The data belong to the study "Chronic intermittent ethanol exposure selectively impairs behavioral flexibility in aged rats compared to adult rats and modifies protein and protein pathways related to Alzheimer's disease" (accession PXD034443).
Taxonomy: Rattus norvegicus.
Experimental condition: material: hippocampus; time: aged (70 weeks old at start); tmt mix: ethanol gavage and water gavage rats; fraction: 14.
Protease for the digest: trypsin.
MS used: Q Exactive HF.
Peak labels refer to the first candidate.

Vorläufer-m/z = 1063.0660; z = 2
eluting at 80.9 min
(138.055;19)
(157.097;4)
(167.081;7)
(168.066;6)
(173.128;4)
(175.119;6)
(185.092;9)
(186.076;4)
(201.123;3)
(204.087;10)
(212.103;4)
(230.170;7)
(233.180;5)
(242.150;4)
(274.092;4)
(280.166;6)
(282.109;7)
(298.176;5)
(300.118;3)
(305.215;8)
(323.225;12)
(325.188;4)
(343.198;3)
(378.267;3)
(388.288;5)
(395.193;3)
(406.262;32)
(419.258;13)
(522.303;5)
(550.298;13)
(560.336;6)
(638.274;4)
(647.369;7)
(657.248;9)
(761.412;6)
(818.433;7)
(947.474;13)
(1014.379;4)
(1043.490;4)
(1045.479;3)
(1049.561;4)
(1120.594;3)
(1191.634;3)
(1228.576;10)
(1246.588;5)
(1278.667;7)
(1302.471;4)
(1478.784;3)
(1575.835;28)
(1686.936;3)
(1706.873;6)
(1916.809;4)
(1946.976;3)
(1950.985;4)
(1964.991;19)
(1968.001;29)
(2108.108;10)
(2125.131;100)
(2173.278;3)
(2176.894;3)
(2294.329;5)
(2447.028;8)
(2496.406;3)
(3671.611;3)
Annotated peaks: y1 +R = 175.119, y11 = 1049.561, y12 +A = 1120.594, y13 +A = 1191.634, y14 +S = 1278.667, y16 +SL = 1478.784, y17 +P = 1575.835, y18 +M = 1706.873, b1 +(+304.21)-N = 419.258, b2 +M = 550.298, a2 = 522.303, prec = 2125.131, intact tag = 305.215
Leading candidate: (+304.21)-NMPSLSAATLASLGGTSSR (confidence 0.90)
Mods: a TMTpro tag on the N-terminus; Formula: C82[13C]7H154N24[15N]2O31S; Theoretical neutral mass: 2124.1170 Da; Error: +0.2 ppm; Explained intensity: 36%; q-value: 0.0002; Measured neutral mass: 2124.117 Da